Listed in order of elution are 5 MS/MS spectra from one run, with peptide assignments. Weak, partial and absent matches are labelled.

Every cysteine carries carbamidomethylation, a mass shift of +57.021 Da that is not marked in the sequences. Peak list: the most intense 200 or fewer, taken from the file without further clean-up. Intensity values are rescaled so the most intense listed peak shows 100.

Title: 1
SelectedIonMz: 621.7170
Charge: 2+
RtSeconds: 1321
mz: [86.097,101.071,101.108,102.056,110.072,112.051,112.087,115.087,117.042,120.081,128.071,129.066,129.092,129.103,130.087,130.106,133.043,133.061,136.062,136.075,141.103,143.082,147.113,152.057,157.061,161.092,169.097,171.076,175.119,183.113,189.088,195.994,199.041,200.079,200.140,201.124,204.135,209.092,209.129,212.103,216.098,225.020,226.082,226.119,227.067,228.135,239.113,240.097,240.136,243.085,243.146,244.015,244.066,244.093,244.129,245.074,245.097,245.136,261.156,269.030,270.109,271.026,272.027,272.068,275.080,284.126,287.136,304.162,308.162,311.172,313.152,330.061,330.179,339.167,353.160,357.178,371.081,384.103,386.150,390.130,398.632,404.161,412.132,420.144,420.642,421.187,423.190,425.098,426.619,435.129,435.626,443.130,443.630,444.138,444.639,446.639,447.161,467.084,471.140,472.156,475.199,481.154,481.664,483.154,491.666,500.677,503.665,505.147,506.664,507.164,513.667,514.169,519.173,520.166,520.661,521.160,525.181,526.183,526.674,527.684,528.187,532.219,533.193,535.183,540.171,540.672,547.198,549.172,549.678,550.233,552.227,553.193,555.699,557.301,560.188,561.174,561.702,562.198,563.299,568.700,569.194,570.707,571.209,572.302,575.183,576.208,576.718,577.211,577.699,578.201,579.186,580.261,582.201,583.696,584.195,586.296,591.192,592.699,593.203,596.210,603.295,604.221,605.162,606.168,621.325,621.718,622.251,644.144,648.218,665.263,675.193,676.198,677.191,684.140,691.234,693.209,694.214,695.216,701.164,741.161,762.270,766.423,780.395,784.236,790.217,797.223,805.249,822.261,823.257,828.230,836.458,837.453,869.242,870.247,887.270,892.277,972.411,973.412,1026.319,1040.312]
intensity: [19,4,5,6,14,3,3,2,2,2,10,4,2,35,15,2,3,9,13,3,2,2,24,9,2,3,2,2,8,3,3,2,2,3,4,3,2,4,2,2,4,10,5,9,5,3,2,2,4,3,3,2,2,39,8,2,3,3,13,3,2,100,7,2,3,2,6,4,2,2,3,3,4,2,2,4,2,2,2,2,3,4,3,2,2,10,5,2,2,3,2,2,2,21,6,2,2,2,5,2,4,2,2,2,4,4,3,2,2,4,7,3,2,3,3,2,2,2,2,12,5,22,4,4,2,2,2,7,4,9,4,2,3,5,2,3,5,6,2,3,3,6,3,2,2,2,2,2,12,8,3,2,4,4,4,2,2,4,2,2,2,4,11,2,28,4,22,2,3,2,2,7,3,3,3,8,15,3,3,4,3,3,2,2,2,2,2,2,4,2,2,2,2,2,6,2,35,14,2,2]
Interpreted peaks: 147.113 y1+, 261.156 y2+, 421.187 y3+, 550.233 y4+, 443.630 y7++, 244.093 b2+, 357.178 b3+, 693.209 b6+, 129.103 y1-H2O+, 130.087 y1-NH3+, 243.146 y2-H2O+, 244.129 y2-NH3+, 404.161 y3-NH3+, 532.219 y4-H2O+, 491.666 y8-NH3++, 226.082 b2-H2O+, 227.067 b2-NH3+, 339.167 b3-H2O+, 675.193 b6-H2O+, 216.098 a2+, 621.718 p++, 86.097 imm. L/I, 101.071 imm. Q, 101.108 imm. K, 102.056 imm. E, 133.043 imm. C(cam), 130.106 y1-H2O+ M+1, 245.097 b2+ M+1
Peptide: DQLPADECNK with an iron(III) ion in place of three protons (+52.911 Da); the site is not settled 90%
Species: Homo sapiens

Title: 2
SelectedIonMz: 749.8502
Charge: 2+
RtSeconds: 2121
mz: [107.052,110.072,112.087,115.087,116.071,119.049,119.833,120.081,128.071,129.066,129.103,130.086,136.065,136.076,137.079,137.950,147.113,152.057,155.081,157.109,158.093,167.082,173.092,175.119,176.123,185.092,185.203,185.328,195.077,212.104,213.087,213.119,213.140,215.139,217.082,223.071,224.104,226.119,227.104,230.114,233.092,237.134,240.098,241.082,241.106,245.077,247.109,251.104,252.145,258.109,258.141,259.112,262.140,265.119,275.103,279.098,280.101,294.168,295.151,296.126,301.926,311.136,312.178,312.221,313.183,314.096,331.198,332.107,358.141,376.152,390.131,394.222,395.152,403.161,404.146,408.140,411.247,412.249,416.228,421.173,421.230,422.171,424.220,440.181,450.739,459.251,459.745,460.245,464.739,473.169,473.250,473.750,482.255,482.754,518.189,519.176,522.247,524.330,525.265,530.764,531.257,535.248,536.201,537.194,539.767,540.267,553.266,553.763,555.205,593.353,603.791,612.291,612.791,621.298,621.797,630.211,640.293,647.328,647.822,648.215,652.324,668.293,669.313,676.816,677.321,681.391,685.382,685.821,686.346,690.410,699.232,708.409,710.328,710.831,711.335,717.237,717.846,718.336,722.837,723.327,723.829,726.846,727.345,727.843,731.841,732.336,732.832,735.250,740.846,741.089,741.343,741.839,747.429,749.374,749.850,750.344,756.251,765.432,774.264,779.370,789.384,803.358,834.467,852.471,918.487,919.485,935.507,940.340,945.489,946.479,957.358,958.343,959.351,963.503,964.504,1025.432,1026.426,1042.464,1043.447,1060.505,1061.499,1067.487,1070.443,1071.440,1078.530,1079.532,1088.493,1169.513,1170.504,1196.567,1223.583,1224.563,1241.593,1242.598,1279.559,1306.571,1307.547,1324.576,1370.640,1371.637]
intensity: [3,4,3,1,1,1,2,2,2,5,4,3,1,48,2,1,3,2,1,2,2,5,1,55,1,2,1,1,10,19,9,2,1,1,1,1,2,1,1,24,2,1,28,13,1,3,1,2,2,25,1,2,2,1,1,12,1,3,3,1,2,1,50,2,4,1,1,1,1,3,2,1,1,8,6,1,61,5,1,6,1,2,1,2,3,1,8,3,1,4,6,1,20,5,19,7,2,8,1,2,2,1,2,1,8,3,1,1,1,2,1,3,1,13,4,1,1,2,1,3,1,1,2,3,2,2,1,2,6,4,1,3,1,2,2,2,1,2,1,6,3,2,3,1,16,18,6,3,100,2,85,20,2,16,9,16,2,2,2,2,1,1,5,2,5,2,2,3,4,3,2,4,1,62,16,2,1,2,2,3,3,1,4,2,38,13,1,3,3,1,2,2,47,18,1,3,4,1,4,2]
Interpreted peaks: none
Peptide: not identified

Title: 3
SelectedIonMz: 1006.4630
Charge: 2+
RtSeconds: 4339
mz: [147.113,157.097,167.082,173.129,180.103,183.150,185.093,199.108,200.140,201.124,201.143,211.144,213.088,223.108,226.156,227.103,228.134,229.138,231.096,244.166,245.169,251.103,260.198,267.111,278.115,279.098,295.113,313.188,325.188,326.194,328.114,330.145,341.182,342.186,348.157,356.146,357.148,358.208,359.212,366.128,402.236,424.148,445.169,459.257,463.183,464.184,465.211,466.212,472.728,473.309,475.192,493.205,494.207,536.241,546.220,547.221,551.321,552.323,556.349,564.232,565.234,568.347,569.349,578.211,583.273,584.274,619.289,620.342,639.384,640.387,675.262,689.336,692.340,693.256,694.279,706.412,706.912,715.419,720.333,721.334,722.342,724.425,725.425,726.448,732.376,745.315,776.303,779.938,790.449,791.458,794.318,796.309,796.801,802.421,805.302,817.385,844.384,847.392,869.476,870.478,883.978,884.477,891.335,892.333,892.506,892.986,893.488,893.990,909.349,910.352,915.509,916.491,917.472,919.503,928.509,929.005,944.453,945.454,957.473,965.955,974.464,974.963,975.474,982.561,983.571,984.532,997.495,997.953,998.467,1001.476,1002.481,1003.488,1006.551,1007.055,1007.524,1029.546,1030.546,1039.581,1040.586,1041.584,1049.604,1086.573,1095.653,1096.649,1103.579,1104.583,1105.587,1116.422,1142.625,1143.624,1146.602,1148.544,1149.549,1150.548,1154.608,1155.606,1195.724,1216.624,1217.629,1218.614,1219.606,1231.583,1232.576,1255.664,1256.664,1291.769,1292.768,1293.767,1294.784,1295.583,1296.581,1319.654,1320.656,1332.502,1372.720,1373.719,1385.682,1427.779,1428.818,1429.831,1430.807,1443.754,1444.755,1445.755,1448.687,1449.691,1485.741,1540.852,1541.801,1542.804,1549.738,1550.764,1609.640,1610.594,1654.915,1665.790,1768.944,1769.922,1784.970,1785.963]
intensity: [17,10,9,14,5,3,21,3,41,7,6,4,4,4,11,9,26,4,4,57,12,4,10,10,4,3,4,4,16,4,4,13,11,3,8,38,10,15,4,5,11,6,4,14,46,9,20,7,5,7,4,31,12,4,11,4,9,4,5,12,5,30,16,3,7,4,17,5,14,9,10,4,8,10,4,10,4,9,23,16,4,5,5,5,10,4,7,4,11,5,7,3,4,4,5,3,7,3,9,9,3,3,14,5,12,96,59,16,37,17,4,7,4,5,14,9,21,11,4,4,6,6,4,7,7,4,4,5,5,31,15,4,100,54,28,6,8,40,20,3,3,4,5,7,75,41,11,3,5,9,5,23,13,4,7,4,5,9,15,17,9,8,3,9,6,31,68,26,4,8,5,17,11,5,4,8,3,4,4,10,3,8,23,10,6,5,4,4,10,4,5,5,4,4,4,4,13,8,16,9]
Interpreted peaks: 147.113 y1+, 260.198 y2+, 473.309 y4+, 620.342 y5+, 790.449 y7+, 919.503 y8+, 1103.579 y10+, 1218.614 y11+, 1319.654 y12+, 1448.687 y13+, 1549.738 y14+, 185.093 b2+, 348.157 b3+, 463.183 b4+, 564.232 b5+, 794.318 b7+, 909.349 b8+, 556.349 y5-CH4SO+, 726.448 y7-CH4SO+, 1039.581 y10-CH4SO+, 1154.608 y11-CH4SO+, 1485.741 y14-CH4SO+, 167.082 b2-H2O+, 330.145 b3-H2O+, 445.169 b4-H2O+, 546.220 b5-H2O+, 675.262 b6-H2O+, 891.335 b8-H2O+, 157.097 a2+, 974.464 p-CH4SO++, 997.953 p-NH3++, 366.128 SYD internal, 464.184 b4+ M+1, 547.221 b5-H2O+ M+1, 565.234 b5+ M+1, 791.458 y7+ M+1, 892.333 b8-H2O+ M+1, 910.352 b8+ M+1, 974.963 p-CH4SO++ M+1, 1040.586 y10-CH4SO+ M+1, 1041.584 y10-CH4SO+ M+2, 1104.583 y10+ M+1, 1105.587 y10+ M+2, 1155.606 y11-CH4SO+ M+1, 1320.656 y12+ M+1, 1449.691 y13+ M+1
Peptide: PSYDTETDPSEGLM[+15.9949]NVLK 99%
Modifications: oxidation on M14
Elemental formula: C85H134N20O34S
Mass error: +1.1 ppm
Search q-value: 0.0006
Species: Homo sapiens

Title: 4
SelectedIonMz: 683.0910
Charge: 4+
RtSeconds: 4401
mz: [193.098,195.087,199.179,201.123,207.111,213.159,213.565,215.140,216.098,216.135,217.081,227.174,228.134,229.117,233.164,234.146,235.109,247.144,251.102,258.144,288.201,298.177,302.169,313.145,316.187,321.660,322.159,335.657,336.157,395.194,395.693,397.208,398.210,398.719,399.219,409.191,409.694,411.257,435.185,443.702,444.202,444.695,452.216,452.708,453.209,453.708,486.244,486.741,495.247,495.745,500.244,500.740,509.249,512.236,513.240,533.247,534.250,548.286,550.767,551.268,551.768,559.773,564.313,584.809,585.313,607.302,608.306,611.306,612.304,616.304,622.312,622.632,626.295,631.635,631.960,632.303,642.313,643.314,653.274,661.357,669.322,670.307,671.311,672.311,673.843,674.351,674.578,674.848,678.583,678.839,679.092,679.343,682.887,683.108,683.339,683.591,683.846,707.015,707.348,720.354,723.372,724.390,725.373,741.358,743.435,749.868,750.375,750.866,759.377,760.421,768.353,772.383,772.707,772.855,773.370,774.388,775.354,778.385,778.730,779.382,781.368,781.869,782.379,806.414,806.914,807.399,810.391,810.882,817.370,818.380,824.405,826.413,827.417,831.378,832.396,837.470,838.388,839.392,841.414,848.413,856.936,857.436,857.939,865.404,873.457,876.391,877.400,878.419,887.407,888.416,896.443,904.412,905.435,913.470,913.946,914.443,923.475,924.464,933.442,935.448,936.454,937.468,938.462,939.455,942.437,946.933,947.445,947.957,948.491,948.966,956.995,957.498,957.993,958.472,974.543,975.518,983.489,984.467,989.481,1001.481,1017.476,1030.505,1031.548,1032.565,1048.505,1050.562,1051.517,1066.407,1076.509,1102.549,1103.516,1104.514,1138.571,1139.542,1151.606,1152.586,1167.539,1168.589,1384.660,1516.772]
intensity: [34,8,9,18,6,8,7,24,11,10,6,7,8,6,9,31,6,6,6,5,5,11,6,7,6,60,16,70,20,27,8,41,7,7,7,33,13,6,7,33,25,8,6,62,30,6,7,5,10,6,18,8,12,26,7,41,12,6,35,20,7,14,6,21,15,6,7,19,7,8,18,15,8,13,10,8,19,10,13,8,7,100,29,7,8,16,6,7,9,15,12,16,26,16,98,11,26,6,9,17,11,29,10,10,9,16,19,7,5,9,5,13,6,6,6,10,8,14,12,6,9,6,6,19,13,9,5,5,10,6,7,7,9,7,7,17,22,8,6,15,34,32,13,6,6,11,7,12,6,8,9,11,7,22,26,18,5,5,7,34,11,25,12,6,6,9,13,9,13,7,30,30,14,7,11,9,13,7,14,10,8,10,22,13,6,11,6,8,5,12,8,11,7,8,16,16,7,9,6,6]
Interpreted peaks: 234.146 y2+, 397.208 y3+, 512.236 y4+, 611.306 y5+, 724.390 y6+, 837.470 y7+, 974.543 y8+, 1031.548 y9+, 1168.589 y10+, 584.809 y10++, 642.313 y11++, 1384.660 y12+, 749.868 y13++, 500.244 y13+++, 806.414 y14++, 856.936 y15++, 913.470 y16++, 956.995 y17++, 1030.505 y18++, 533.247 b4+, 670.307 b5+, 335.657 b5++, 817.370 b6+, 409.191 b6++, 904.412 b7+, 452.708 b7++, 1017.476 b8+, 509.249 b8++, 559.773 b9++, 616.304 b10++, 781.368 b13++, 878.419 b15++, 946.933 b16++, 631.635 b16+++, 669.322 b17+++, 707.015 b18+++, 778.385 b20+++, 216.135 y2-H2O+, 707.348 y6-NH3+, 1151.606 y10-NH3+, 741.358 y13-NH3++, 848.413 y15-NH3++, 948.491 y17-NH3++, 653.274 b5-NH3+, 443.702 b7-H2O++, 500.740 b8-NH3++, 550.767 b9-H2O++, 607.302 b10-H2O++, 772.383 b13-H2O++, 772.855 b13-NH3++, 1051.517 b18-NH3++, 678.583 p-H2O++++, 678.839 p-NH3++++, 195.087 HG internal, 199.179 IL-CO internal, 201.123 SL internal, 207.111 FS-CO internal, 213.159 LV internal, 215.140 LT internal, 216.098 NT internal, 217.081 TN[+0.9840] internal, 227.174 IL internal, 228.134 LN internal, 235.109 FS internal, 251.102 YS internal, 302.169 SLT internal, 336.157 b5++ M+1, 398.210 y3+ M+1, 409.694 b6++ M+1, 444.202 b7-H2O++ M+1, 453.209 b7++ M+1, 453.708 b7++ M+2, 513.240 y4+ M+1, 534.250 b4+ M+1, 551.268 b9-H2O++ M+1, 551.768 b9-H2O++ M+2, 585.313 y10++ M+1, 612.304 y5+ M+1, 671.311 b5+ M+1, 672.311 b5+ M+2, 679.092 p-NH3++++ M+1, 679.343 p-NH3++++ M+2, 750.375 y13++ M+1, 781.869 b13++ M+1, 806.914 y14++ M+1, 818.380 b6+ M+1, 857.436 y15++ M+1, 857.939 y15++ M+2, 957.498 y17++ M+1, 957.993 y17++ M+2
Peptide: DRFNHFSLTLNTN[+0.9840]HGHILVDYSK 60%; alternatively DRFNHFSLTLN[+0.9840]TNHGHILVDYSK 35%
These differ only in where the modification sits.
Species: Homo sapiens

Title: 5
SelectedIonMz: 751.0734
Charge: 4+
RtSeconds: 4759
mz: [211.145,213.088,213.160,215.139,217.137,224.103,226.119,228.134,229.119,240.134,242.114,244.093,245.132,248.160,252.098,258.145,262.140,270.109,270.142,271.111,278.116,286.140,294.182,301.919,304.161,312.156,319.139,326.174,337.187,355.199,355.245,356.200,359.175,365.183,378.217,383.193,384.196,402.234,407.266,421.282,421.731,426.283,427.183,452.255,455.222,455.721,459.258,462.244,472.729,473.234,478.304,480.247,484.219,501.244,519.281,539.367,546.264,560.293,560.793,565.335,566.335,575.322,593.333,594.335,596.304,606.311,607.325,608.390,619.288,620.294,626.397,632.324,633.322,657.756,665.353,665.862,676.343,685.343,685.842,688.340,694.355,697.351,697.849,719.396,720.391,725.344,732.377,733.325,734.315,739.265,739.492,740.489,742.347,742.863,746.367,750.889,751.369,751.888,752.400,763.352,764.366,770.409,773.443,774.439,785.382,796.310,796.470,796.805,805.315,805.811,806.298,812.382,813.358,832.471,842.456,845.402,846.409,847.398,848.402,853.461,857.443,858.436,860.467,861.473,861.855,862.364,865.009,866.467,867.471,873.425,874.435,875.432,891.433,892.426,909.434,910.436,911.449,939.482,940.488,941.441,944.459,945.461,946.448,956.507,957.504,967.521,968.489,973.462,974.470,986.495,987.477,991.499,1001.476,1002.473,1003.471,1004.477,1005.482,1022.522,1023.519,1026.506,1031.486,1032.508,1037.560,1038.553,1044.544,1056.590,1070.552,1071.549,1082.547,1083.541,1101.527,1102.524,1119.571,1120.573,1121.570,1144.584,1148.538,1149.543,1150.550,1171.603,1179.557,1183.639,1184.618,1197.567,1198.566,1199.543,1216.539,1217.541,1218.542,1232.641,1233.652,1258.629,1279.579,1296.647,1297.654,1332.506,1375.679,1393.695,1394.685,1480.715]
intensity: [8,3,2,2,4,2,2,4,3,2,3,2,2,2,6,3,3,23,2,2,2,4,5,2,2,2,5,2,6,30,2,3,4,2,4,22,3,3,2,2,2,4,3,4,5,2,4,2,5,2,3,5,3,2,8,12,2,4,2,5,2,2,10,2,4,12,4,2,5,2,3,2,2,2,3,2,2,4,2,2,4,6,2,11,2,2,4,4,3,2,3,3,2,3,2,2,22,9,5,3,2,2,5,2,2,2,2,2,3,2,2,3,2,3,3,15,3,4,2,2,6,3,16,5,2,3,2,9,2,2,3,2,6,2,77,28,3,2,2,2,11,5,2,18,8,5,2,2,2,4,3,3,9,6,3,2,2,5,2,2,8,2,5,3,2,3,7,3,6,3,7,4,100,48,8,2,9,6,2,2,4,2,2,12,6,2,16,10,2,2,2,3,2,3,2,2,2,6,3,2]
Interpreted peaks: 248.160 y2+, 402.234 y4+, 459.258 y5+, 619.288 y6+, 732.377 y7+, 847.398 y8+, 944.459 y9+, 472.729 y9++, 1001.476 y10+, 501.244 y10++, 1148.538 y11+, 1279.579 y12+, 1332.506 b12+, 805.315 b14++, 861.855 b15++, 427.183 b4-NH3+, 657.756 b12-H2O++, 796.310 b14-H2O++, 473.234 y9++ M+1, 620.294 y6+ M+1, 796.805 b14-H2O++ M+1, 805.811 b14++ M+1, 848.402 y8+ M+1, 945.461 y9+ M+1, 1002.473 y10+ M+1, 1003.471 y10+ M+2, 1004.477 y10+ M+3, 1149.543 y11+ M+1, 1150.550 y11+ M+2
Peptide: SLDQTDM[+15.9949]HGDSEYNIMFGPDICGPGTK 85%
Modifications: oxidation on M7
Elemental formula: C125H189N33O47S3
Mass error: +2.3 ppm
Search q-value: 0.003
Species: Homo sapiens

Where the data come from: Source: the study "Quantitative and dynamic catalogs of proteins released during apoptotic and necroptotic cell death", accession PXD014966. Organism: Homo sapiens. Experimental condition: time: 7 h; method: label-free. Proteins were digested with trypsin. Fragmentation was done with HCD.